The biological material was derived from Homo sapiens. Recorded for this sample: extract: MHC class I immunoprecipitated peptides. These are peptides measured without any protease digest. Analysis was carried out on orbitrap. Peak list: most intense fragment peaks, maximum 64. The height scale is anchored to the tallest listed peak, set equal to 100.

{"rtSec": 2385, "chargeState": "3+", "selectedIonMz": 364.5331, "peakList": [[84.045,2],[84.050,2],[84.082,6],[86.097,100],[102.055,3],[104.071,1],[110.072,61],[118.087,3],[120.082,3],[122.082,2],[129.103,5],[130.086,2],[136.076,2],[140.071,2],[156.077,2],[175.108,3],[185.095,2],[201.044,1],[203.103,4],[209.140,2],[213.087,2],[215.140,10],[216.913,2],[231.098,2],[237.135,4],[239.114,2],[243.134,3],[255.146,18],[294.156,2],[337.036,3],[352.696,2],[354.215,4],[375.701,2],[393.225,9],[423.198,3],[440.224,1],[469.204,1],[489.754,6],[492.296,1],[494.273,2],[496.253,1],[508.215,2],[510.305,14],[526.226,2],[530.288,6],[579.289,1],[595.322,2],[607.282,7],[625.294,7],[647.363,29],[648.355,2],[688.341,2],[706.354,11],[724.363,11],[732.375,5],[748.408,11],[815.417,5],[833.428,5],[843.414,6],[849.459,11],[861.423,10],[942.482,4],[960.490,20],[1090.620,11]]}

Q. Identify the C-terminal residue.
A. Valine [V].

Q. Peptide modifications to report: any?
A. Negative.

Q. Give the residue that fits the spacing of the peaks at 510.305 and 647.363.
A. Difference 137.058, in line with histidine (H) (residue mass 137.059).

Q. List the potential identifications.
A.
#1 IETTHGVVHV, 99%

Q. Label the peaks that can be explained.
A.
y1: 118.087
y2: 255.146
y3: 354.215
y5: 510.305
y6: 647.363
y7: 748.408
y8: 849.459
y9++: 489.754
b2: 243.134
y2-H2O: 237.135
y9-H2O: 960.490
a2: 215.140
int. TT-CO: 175.108
int. TT-H2O: 185.095
int. TT: 203.103
int. ET-H2O: 213.087
int. ET: 231.098
int. TH: 239.114
int. HGV: 294.156
int. HGVV: 393.225
int. ETTH: 469.204
imm. E-H2O: 84.045
imm. L/I: 86.097
imm. E: 102.055
imm. H: 110.072

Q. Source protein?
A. Protein NDRG3 (NDRG3, Q9UGV2), residues 35 to 44.

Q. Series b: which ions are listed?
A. b2.